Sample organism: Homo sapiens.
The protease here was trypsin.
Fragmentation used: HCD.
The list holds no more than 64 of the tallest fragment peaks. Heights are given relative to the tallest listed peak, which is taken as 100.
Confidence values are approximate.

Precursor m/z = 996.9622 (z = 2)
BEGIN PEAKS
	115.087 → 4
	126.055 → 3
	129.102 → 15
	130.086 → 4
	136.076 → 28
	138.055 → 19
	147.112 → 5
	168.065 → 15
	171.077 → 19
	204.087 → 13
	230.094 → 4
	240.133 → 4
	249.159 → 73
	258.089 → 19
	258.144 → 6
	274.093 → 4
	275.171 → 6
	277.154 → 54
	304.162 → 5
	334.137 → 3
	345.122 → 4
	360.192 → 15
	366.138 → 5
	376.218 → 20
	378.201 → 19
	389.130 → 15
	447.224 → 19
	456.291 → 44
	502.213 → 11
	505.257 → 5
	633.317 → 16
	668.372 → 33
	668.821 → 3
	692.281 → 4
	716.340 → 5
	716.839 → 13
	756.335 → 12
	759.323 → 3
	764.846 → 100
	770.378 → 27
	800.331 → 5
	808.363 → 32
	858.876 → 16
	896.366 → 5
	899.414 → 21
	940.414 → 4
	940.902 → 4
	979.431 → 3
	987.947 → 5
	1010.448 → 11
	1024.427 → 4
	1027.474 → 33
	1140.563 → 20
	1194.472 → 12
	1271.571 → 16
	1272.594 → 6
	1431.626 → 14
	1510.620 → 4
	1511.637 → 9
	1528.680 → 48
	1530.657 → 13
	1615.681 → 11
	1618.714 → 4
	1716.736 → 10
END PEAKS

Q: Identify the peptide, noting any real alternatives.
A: IYTSPC[Carbamidomethyl]MIQEHQETQK [99%]

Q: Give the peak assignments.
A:
mz,ion
147.112,y1+
275.171,y2+
376.218,y3+
505.257,y4+
633.317,y5+
770.378,y6+
899.414,y7+
1027.474,y8+
1140.563,y9+
1431.626,y11+
1528.680,y12+
764.846,y12++
1615.681,y13+
808.363,y13++
1716.736,y14+
858.876,y14++
940.414,y15++
277.154,b2+
378.201,b3+
129.102,y1-H2O+
130.086,y1-NH3+
258.144,y2-NH3+
1010.448,y8-NH3+
1511.637,y12-NH3+
756.335,y12-NH3++
360.192,b3-H2O+
447.224,b4-H2O+
800.331,b13-H2O++
249.159,a2+
987.947,parent-H2O++
230.094,int PC[Carbamidomethyl]-CO
258.089,int PC[Carbamidomethyl]
345.122,int SPC[Carbamidomethyl]
389.130,int PC[Carbamidomethyl]M
502.213,int PC[Carbamidomethyl]MI
136.076,imm(Y)

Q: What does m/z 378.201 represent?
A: That peak, m/z 378.201, is b3+: the first 3 residues (IYT), charge 1+.

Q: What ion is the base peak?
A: The peak at m/z 764.846 comes from y12++, that is, the last 12 residues (PCMIQEHQETQK), charge 2+.

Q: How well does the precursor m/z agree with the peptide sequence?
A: A theoretical m/z of 996.9613 puts the error at +0.9 ppm.

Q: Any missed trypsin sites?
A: Missed sites: 0.